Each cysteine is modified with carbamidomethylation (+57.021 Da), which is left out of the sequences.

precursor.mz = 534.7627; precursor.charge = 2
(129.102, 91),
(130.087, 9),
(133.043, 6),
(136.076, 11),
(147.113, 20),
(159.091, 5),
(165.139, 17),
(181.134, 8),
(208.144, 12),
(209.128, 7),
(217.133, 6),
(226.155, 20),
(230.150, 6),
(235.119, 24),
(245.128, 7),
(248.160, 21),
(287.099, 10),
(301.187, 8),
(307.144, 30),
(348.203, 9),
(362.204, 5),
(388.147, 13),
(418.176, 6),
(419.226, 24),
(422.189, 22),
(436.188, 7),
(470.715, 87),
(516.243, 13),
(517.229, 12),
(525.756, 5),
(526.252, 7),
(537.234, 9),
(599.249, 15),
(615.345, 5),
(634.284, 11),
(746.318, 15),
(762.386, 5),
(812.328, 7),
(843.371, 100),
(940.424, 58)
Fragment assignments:
mz,ion
843.371,y(6)+
129.102,y(1)-H2O+
470.715,y(7)++
940.424,y(7)+
307.144,y(2)+
422.189,y(6)++
147.113,y(1)+
226.155,b(2)+
599.249,y(4)+
746.318,y(5)+
208.144,b(2)-H2O+
634.284,int(PPFYE)
136.076,imm Y
537.234,int(PFYE)
130.087,y(1)-NH3+
209.128,b(2)-NH3+
526.252,parent-NH3++
245.128,int(PF)
436.188,y(3)+
133.043,imm C(cam)
418.176,y(3)-H2O+
217.133,int(PF-CO)
525.756,parent-H2O++
762.386,b(6)+
Proposed peptides:
  KPPFYECK, probability 0.99
PTMs: only the fixed ones
Formula: C50H73N11O13S
Mass error: -0.1 ppm
Intensity explained: 75%
Bonds covered: 7 of 7
Neutral mass: 1067.511 Da
Stretches of unproven order: none

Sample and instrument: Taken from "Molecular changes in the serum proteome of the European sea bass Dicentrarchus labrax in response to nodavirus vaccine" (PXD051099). Sample from Dicentrarchus labrax. Conditions of this sample: material: blood serum. Peptides were generated by digestion with trypsin. The experiment used Orbitrap Exploris 480 as its mass spectrometer.